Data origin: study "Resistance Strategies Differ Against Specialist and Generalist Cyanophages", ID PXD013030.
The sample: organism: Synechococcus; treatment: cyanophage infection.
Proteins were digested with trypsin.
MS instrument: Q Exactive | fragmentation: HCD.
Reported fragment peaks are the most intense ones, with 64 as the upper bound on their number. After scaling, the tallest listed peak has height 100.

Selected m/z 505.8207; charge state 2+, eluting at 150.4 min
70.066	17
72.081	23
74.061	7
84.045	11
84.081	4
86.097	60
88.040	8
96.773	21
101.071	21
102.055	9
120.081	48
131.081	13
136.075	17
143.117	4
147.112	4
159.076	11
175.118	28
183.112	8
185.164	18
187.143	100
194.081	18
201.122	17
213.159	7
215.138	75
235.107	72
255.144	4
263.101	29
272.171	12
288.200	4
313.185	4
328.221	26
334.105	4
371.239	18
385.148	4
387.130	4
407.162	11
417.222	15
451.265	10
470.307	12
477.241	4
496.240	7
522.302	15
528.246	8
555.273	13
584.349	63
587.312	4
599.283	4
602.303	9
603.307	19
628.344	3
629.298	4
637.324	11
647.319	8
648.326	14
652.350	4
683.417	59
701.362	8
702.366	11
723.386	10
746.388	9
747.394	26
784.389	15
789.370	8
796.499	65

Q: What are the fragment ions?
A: 175.118 y1 +R, 272.171 y2 +P, 371.239 y3 +V, 470.307 y4 +V, 584.349 y5 +N, 683.417 y6 +V, 796.499 y7 +L, 215.138 b2 +TL, 328.221 b3 +L, 255.144 y2-NH3, 74.061 a1, 187.143 a2, 185.164 int LV-CO, 213.159 int LV, 313.185 int VNV, 70.066 imm. P, 72.081 imm. V, 86.097 imm. L/I

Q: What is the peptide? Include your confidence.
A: TLLVNVVPR (confidence 99%)

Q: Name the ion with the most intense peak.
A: The peak at m/z 187.143 is assigned to a2, which represents the first 2 residues (TL), charge 1+, minus CO.

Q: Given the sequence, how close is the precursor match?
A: A theoretical m/z of 505.8215 puts the error at -1.6 ppm.

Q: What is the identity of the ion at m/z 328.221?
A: For m/z 328.221, the assignment is b3: the first 3 residues (TLL), charge 1+.